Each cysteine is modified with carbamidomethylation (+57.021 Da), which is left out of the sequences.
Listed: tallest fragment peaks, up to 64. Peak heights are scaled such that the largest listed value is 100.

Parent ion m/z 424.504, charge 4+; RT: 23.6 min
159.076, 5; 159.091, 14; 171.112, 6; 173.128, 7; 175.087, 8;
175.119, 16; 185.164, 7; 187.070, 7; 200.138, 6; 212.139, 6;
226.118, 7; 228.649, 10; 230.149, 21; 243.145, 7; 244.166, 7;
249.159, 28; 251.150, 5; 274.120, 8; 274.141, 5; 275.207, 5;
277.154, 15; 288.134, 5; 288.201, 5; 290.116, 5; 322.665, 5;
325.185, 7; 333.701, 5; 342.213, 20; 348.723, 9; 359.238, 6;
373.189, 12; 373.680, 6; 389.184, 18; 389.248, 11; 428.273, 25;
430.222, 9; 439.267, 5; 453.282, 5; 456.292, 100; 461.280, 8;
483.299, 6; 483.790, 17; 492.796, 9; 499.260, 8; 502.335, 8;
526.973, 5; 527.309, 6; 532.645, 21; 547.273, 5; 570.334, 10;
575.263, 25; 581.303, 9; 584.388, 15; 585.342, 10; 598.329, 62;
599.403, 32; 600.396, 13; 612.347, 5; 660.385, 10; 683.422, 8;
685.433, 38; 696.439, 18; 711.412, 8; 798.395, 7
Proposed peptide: VLRDNIQ[Deamidated]GITKPAIR
Reliability: strong
Runners-up: VLRDNIQGITKPAIR via the M+1 peak [very weak]
Either deamidation, or the instrument picked a heavier isotope.
Mods: deamidation on Q7 | Intensity explained: 54% | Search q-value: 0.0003 | Observed mass: 1693.987 Da | Residues the ladder does not order: L2-N5, G8-I9
Marked peaks, assuming the first:
y1 175.119
y2 288.201
y3 359.238
y4 456.292
y4²⁺ 228.649
y5 584.388
y6 685.433
y8²⁺ 428.273
y9²⁺ 492.796
y14³⁺ 532.645
b5 598.329
b6 711.412
y3-NH3 342.213
y4-NH3 439.267
y9-H2O²⁺ 483.790
b5-NH3 581.303
a2 185.164
a5 570.334
a6 683.422
internal Q[Deamidated]G-CO 159.076
internal GI 171.112
internal Q[Deamidated]G 187.070
internal TK-H2O 212.139
internal TK 230.149
internal LRDN 499.260

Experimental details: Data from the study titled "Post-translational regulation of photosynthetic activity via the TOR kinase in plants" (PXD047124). This sample is of Nicotiana benthamiana origin. The study asks how TOR kinase regulates the chloroplast ppGpp synthase RSH3. Proteomic runs in Nicotiana benthamiana leaves test proximity labelling of proteins by TurboID-LST8 against a TurboID-YFP control (with or without co-expressed RSH3-GFP, 30 min or 2 h biotin). They also map phosphosites on immunoprecipitated RSH3 N-terminal region-GFP after TOR inhibition with AZD-8055 or a mock control. Sample details: material: leaf. Digestion of the proteins employed trypsin. MS2 spectra: HCD, acquired on Q Exactive.